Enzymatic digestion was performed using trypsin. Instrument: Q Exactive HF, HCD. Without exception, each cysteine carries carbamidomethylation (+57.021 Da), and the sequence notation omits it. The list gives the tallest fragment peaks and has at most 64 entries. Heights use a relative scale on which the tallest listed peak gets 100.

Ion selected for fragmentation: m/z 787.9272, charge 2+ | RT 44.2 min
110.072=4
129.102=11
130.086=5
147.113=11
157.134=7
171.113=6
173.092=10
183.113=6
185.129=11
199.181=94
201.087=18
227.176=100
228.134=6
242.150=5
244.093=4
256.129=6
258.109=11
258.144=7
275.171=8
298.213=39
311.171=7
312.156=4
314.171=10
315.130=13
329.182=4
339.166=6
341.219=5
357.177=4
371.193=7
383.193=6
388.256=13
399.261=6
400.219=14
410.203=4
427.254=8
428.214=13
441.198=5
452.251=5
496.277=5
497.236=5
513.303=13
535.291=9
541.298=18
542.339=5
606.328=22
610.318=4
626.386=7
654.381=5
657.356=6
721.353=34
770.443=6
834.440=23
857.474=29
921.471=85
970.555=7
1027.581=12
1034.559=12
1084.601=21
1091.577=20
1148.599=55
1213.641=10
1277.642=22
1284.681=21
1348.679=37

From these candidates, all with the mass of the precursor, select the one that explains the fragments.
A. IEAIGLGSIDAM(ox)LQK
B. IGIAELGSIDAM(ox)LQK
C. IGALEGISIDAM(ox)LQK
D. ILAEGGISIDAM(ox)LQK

Candidate D.

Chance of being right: 99%
Identified fragments: 129.102 = y1-H2O | 130.086 = y1-NH3 | 147.113 = y1 | 157.134 = int LA-CO | 171.113 = int GI | 173.092 = int AE-CO | 185.129 = int LA | 199.181 = a2 | 201.087 = int AE | 227.176 = b2 | 228.134 = int GGI | 242.150 = int LQ | 244.093 = int EGG | 258.109 = int AEG | 258.144 = y2-NH3 | 275.171 = y2 | 298.213 = b3 | 314.171 = int LAE | 315.130 = int AEGG | 357.177 = int EGGI | 371.193 = int LAEG | 388.256 = y3 | 399.261 = a4 | 427.254 = b4 | 513.303 = a6 | 535.291 = y4 | 541.298 = b6 | 606.328 = y5 | 626.386 = a7 | 654.381 = b7 | 657.356 = y6-CH4SO | 721.353 = y6 | 770.443 = y7-CH4SO | 834.440 = y7 | 857.474 = y8-CH4SO | 921.471 = y8 | 970.555 = y9-CH4SO | 1027.581 = y10-CH4SO | 1034.559 = y9 | 1084.601 = y11-CH4SO | 1091.577 = y10 | 1148.599 = y11 | 1213.641 = y12-CH4SO | 1277.642 = y12 | 1284.681 = y13-CH4SO | 1348.679 = y13